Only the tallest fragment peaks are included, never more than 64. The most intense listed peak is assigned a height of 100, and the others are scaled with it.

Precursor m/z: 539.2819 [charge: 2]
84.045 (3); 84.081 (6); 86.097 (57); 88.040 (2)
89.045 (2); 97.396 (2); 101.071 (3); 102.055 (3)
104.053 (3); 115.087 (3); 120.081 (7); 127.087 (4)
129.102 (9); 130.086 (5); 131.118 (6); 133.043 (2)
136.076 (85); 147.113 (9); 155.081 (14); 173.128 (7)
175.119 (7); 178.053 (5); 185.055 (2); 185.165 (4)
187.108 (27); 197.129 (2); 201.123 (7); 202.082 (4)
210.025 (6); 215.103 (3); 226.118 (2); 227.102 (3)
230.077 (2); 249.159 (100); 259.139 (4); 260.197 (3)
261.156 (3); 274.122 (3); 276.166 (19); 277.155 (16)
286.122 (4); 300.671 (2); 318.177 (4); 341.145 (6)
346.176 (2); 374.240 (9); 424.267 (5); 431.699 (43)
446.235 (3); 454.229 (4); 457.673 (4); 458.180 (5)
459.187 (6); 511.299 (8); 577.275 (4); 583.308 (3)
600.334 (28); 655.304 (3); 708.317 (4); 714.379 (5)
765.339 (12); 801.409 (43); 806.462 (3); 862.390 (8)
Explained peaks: 147.113: y1 +K, 260.197: y2 +L, 374.240: y3 +N, 600.334: y5 +PE, 300.671: y5(2+), 714.379: y6 +N, 801.409: y7 +S, 277.155: b2 +YI, 129.102: y1-18, 130.086: y1-17, 583.308: y5-17, 346.176: b3-18, 249.159: a2, 173.128: int. IS-28, 201.123: int. IS, 202.082: int. SN, 227.102: int. PE, 341.145: int. NPE, 454.229: int. PENL, 84.045: immonium E-18, 84.081: immonium K-17, 86.097: immonium L/I, 102.055: immonium E, 136.076: immonium Y
Best match: YISNPENLK
Confidence: very high
Not ruled out: none
Mods: none
Elemental formula: C48H76N12O16
Monoisotopic mass: 1076.5502 Da
Error: -0.9 ppm
From protein: Uncharacterized protein (PLOB_00013692, A0ABN8NDS9)
Protein positions: 249-257
Observed mass: 1076.549 Da
Order taken from the database: Y1-I2, P5-E6
Probably co-isolated: DVPGMMQGGGK, charge 2, m/z 538.75; its peaks: 215.103: b2, 261.156: y3, 318.177: y4, 446.235: y5, 577.275: y6, 708.317: y7, 765.339: y8, 862.390: y9

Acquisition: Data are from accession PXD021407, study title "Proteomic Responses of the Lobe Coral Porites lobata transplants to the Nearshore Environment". The biological source of the sample is Porites lobata. Conditions of this sample: material: coral fragment; extract: host S9 post-mitochondrial protein fraction, tryptic digest. Cleavage enzyme: trypsin. Mass spectrometer: Q Exactive. Fragmentation method: HCD.